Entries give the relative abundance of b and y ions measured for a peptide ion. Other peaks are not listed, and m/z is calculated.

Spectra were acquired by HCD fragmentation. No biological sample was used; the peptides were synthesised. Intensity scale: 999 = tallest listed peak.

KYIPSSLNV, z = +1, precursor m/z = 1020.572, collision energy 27
- 616.330;999 (y6)
- 789.451;242 (b7)
- 729.414;145 (y7)
- 903.493;120 (b8)
- 676.366;59 (b6)
- 589.334;51 (b5)
- 405.250;45 (b3)
- 892.477;36 (y8)

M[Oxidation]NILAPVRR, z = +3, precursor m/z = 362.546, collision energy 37
- 264.174;999 (y4++)
- 175.119;968 (y1)
- 299.693;967 (y5++)
- 356.235;400 (y6++)
- 527.341;320 (y4)
- 598.378;180 (y5)
- 412.777;106 (y7++)
- 262.086;99 (b2)
- 430.288;72 (y3)
- 711.462;65 (y6)
- 331.220;51 (y2)
- 375.170;31 (b3)
- 215.648;30 (y3++)
- 469.798;25 (y8++)

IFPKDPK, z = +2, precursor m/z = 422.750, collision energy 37
- 244.166;999 (y2)
- 147.113;220 (y1)
- 584.340;133 (y5)
- 359.193;50 (y3)
- 261.160;42 (b2)
- 601.334;29 (b5)
- 487.287;18 (y4)
- 731.409;10 (y6)
- 292.674;2 (y5++)
- 358.213;1 (b3)

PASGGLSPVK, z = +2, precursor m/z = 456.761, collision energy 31
- 744.425;999 (y8)
- 815.462;656 (y9)
- 169.097;497 (b2)
- 343.234;292 (y3)
- 147.113;231 (y1)
- 657.393;186 (y7)
- 256.129;110 (b3)
- 570.288;106 (b7)
- 430.266;103 (y4)
- 600.372;76 (y6)
- 483.256;42 (b6)
- 766.409;40 (b9)
- 370.172;21 (b5)
- 246.181;21 (y2)
- 667.341;19 (b8)
- 313.151;16 (b4)

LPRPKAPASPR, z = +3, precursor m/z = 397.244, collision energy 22
- 264.150;999 (y5++)
- 538.820;435 (y10++)
- 527.294;398 (y5)
- 663.430;367 (b6)
- 332.219;289 (b6++)
- 592.393;185 (b5)
- 430.241;158 (y4)
- 299.669;147 (y6++)
- 359.204;99 (y3)
- 598.331;54 (y6)
- 380.745;47 (b7++)
- 296.700;46 (b5++)
- 416.264;32 (b8++)
- 490.293;29 (y9++)
- 272.172;19 (y2)
- 367.245;17 (b3)
- 175.119;17 (y1)
- 459.780;17 (b9++)
- 412.243;11 (y8++)
- 211.144;7 (b2)